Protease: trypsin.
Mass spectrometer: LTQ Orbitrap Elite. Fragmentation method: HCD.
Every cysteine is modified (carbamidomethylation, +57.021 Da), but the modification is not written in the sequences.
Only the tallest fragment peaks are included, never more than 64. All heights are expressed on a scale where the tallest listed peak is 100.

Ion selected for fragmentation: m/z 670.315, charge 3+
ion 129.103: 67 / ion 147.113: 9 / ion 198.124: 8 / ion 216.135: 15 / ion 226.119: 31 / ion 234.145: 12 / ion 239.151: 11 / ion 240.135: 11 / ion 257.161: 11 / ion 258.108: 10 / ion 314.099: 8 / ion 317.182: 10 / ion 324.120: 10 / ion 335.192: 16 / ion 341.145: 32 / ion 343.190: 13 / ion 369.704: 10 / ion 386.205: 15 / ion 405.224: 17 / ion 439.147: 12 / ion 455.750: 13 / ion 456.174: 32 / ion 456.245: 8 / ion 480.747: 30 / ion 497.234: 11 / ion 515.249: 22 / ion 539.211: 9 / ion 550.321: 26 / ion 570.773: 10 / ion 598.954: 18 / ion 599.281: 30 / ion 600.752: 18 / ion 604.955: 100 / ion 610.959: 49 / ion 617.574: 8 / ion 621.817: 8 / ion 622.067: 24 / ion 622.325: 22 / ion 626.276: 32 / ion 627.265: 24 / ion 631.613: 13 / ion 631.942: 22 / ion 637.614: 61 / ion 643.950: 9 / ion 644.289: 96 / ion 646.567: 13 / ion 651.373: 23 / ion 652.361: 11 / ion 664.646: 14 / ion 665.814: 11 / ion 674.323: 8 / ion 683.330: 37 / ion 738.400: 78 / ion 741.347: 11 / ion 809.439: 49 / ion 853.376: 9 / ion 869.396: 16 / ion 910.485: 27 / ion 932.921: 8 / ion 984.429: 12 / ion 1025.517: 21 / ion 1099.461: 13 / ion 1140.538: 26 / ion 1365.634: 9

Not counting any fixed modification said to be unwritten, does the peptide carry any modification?
No, nothing to report.

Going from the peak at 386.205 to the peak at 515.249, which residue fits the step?
The distance between the peaks is 129.044, which fits the residue mass of glutamate (E), 129.043.

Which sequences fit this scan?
{"KQEEEPQDDTASTSKTSK": "confident, 99%"}

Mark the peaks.
y1-H2O (129.10), y1 (147.11), internal-PQ-CO (198.12), y2-H2O (216.14), internal-PQ (226.12), y2 (234.15), b2-H2O (239.15), b2-NH3 (240.14), b2 (257.16), internal-QE (258.11), y3-H2O (317.18), y3 (335.19), internal-PQD (341.15), y7²⁺ (369.70), b3 (386.21), y8²⁺ (405.22), y9²⁺ (455.75), internal-PQDD (456.17), b4-H2O (497.23), b4 (515.25), y5 (550.32), y11²⁺ (570.77), b10²⁺ (600.75), b5-H2O (626.28), b5-NH3 (627.27), b5 (644.29), y6 (651.37), prec-NH3³⁺ (664.65), y13-H2O²⁺ (674.32), y13²⁺ (683.33), y7 (738.40), b6 (741.35), y8 (809.44), b7 (869.40), y9 (910.49), b8 (984.43), y10 (1025.52), b9 (1099.46), y11 (1140.54), y13 (1365.63)

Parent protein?
Nucleolar RNA helicase 2 (Ddx21, Q9JIK5), residues 78 to 95.

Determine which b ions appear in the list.
b2, b3, b4, b5, b6, b7, b8, b9 and b10.

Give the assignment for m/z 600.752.
The peak at m/z 600.752 is assigned to b10²⁺, which represents the first 10 residues (KQEEEPQDDT), charge 2+.